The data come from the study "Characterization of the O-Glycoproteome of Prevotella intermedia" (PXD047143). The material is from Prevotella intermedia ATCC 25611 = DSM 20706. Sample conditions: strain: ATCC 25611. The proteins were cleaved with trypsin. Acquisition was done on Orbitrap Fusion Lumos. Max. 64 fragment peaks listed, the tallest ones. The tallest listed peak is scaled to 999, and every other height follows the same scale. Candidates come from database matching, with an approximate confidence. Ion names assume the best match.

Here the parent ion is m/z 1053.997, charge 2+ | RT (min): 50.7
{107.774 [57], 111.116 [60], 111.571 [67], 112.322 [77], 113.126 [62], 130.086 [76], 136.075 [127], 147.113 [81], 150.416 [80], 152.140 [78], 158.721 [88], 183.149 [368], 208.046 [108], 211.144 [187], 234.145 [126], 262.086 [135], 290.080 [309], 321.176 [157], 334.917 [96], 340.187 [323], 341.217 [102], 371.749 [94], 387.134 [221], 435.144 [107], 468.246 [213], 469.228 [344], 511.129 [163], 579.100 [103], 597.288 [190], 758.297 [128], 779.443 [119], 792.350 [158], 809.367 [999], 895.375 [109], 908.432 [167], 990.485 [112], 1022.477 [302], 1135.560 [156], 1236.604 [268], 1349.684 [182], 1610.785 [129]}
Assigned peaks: y1 +K at 147.113; y2 +S at 234.145; y3 +S at 321.176; y4 +F at 468.246; y5 +E at 597.288; y7 +PD at 809.367; y8 +V at 908.432; y9 +N at 1022.477; y10 +I at 1135.560; y11 +T at 1236.604; y12 +L at 1349.684; b2 +C(cam)E at 290.080; b3 +P at 387.134; b6 +IEE at 758.297; y1-17 at 130.086; y7-17 at 792.350; a2 at 262.086; int(PI-28) at 183.149; int(PI) at 211.144; int(EPI) at 340.187; int(EPIE) at 469.228
Candidate: C(cam)EPIEELTINVPDEFSSK [99%]
Matched intensity: 72% | Neutral mass: 2105.979 Da